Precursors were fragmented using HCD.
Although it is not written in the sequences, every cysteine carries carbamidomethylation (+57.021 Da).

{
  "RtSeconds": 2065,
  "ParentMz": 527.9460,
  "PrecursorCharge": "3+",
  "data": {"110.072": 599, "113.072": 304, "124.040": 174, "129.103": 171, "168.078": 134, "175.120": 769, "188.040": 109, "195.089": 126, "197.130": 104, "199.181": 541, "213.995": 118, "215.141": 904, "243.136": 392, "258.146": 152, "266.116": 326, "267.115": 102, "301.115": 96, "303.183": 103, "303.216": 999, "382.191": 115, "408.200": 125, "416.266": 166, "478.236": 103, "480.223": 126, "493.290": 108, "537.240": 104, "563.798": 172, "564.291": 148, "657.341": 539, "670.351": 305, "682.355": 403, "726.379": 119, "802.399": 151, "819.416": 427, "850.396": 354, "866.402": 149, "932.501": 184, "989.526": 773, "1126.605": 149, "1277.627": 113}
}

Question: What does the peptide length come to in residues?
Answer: A total of 14 residues.

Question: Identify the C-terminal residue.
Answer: Arginine, R.

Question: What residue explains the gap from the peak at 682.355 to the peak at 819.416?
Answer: With a residue mass of 137.059, histidine (H) matches the gap of 137.061.

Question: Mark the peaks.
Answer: 175.120 (y1 +R), 303.216 (y2 +K), 682.355 (y5 +SYE), 819.416 (y6 +H), 932.501 (y7 +L), 989.526 (y8 +G), 563.798 (y9(2+) +H), 670.351 (y12(2+) +GGV), 243.136 (b2 +IE), 215.141 (a2), 195.089 (int(HG)), 258.146 (int(EK)), 110.072 (H immonium)

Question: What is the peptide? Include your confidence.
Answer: IEGGVHGLHSYEKR (very strong)

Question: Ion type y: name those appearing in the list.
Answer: y1, y2, y5, y6, y7, y8, y9 and y12.

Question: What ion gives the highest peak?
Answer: What appears at m/z 303.216 is y2, namely the last 2 residues (KR), charge 1+.

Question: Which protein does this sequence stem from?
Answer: Inosine-5'-monophosphate dehydrogenase 1 (IMPDH1, P20839), residues 499 to 512.

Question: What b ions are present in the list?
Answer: b2.